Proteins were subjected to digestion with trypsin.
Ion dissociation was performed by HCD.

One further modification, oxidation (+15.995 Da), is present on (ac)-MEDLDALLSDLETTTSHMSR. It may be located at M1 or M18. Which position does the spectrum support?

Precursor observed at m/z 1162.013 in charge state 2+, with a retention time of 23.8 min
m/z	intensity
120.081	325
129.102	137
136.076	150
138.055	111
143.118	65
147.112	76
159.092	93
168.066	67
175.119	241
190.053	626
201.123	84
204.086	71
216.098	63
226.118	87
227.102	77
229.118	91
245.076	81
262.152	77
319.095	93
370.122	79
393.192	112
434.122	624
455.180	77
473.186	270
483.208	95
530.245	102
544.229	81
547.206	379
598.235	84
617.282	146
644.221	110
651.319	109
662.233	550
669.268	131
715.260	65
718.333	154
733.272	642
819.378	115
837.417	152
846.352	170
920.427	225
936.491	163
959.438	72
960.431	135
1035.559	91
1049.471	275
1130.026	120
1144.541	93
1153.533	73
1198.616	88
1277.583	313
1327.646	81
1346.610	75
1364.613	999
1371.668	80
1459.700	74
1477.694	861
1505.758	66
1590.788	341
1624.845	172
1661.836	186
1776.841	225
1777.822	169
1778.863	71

Modification at M1 explains b(6) at 733.272, y(12) at 1364.613 and y(13) at 1477.694; modification at M18 does not. The site is M1, that is, (ac)-M(ox)EDLDALLSDLETTTSHMSR.

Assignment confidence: 0.90
Peak assignments: y(1) = 175.12, b(1) = 190.05, internal-LS = 201.12, internal-DL = 229.12, internal-ED = 245.08, y(2) = 262.15, b(2) = 319.10, b(3)-CH4SO = 370.12, y(3) = 393.19, b(3) = 434.12, internal-EDLD = 473.19, b(4)-CH4SO = 483.21, y(4) = 530.25, b(4) = 547.21, b(5)-CH4SO = 598.24, y(5) = 617.28, b(5)-H2O = 644.22, b(5) = 662.23, b(6)-CH4SO = 669.27, b(6)-H2O = 715.26, y(6) = 718.33, b(6) = 733.27, y(7) = 819.38, b(7) = 846.35, y(8) = 920.43, b(8) = 959.44, y(9) = 1049.47, precursor-CH4SO^2 = 1130.03, y(10)-H2O = 1144.54, y(11) = 1277.58, y(12)-H2O = 1346.61, y(12) = 1364.61, y(13)-H2O = 1459.70, y(13) = 1477.69, y(14) = 1590.79, y(15) = 1661.84, y(16) = 1776.84